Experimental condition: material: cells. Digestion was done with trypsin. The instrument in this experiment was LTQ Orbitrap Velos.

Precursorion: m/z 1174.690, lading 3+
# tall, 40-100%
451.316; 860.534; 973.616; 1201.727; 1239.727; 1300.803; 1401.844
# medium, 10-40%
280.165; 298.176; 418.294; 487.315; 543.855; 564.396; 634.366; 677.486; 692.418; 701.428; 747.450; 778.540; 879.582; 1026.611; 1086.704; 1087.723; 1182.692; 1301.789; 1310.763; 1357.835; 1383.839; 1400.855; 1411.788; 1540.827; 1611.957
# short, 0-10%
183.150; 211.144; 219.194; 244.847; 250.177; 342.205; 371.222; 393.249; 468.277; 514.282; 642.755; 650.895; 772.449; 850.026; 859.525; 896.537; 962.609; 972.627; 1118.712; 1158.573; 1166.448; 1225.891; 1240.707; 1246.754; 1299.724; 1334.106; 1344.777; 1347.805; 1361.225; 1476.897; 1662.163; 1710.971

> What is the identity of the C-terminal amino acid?
It is lysine (K).

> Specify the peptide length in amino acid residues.
Residues: 28.

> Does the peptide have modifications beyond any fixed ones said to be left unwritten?
Yes. On the peptide: an iTRAQ 8-plex tag on the N-terminus, oxidation on M23 and an iTRAQ 8-plex tag on K28.

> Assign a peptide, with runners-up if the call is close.
[iTRAQ8plex]-LSELLLLDVTPLSLGLETAGGVM[Oxidation]TTLIK[iTRAQ8plex]
Confidence: very strong
Also possible: none close

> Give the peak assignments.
{"y1": 451.316, "y2": 564.396, "y3": 677.486, "y4": 778.540, "y5": 879.582, "y6": 1026.611, "y8": 1182.692, "y9": 1239.727, "y10": 1310.763, "y11": 1411.788, "y12": 1540.827, "y14": 1710.971, "b1": 418.294, "b3": 634.366, "b4": 747.450, "b5": 860.534, "b6": 973.616, "b7": 1086.704, "b8": 1201.727, "b9": 1300.803, "b10": 1401.844, "b12": 1611.957, "y6-CH4SO": 962.609, "y10-CH4SO": 1246.754, "y11-CH4SO": 1347.805, "b2-H2O": 487.315, "b10-H2O": 1383.839, "int PL-CO": 183.150, "int PL": 211.144, "int VTP-H2O": 280.165, "int VTP": 298.176, "int PLSLG": 468.277}

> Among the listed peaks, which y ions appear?
y1, y2, y3, y4, y5, y6, y8, y9, y10, y11, y12 and y14.